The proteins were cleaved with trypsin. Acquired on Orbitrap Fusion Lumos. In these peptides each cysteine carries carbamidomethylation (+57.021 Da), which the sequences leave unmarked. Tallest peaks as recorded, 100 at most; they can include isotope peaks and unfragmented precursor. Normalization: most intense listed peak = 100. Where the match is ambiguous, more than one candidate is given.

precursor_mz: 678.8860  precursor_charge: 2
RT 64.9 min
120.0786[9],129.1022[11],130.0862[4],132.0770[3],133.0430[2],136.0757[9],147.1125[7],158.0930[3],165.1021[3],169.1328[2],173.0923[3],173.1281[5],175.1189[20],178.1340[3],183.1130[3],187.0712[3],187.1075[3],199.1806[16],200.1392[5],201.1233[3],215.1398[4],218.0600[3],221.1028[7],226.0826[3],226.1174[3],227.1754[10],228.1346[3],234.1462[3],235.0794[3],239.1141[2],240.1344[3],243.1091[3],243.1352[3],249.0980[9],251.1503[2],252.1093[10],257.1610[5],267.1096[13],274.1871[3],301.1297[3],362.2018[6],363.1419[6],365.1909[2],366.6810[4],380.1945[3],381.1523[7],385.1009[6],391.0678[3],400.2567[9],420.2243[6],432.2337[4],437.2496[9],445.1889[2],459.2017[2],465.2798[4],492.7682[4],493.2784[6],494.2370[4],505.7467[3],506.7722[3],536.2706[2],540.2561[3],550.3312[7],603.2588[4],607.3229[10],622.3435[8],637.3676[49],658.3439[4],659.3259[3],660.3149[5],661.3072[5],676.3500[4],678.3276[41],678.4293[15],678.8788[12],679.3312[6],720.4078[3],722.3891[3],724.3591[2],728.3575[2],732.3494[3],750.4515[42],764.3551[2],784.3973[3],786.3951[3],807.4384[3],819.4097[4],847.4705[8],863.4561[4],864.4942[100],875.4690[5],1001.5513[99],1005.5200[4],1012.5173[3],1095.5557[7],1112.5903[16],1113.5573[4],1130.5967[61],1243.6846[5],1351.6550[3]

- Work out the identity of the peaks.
  136.0757: imm Y
158.0930: y1-NH3
173.1281: internal-IS-CO
175.1189: y1
183.1130: internal-IS-H2O
199.1806: a2
200.1392: internal-NI-CO
201.1233: internal-IS
215.1398: internal-LE-CO
227.1754: b2
228.1346: internal-NI
239.1141: internal-EH-CO
243.1352: internal-LE
249.0980: internal-EH-H2O
252.1093: internal-HN
257.1610: y2-NH3
267.1096: internal-EH
274.1871: y2
363.1419: internal-EHN-H2O
365.1909: internal-HNI
380.1945: internal-LEH
381.1523: internal-EHN
420.2243: y3-NH3
437.2496: y3
465.2798: a4
492.7682: y8-NH3²⁺
493.2784: b4
494.2370: internal-LEHN
550.3312: y4
607.3229: b5
622.3435: y10²⁺
637.3676: y5
720.4078: b6
750.4515: y6
807.4384: b7
847.4705: y7-NH3
864.4942: y7
1001.5513: y8
1112.5903: y9-H2O
1113.5573: y9-NH3
1130.5967: y9
1243.6846: y10

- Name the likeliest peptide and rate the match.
  ILEHNISIYVR, 99%

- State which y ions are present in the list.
  y1, y2, y3, y4, y5, y6, y7, y8, y9 and y10.

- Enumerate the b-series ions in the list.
  b2, b4, b5, b6 and b7.

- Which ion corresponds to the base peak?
  m/z 864.4942, ion y7, the last 7 residues (NISIYVR), charge 1+.

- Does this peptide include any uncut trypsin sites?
  None.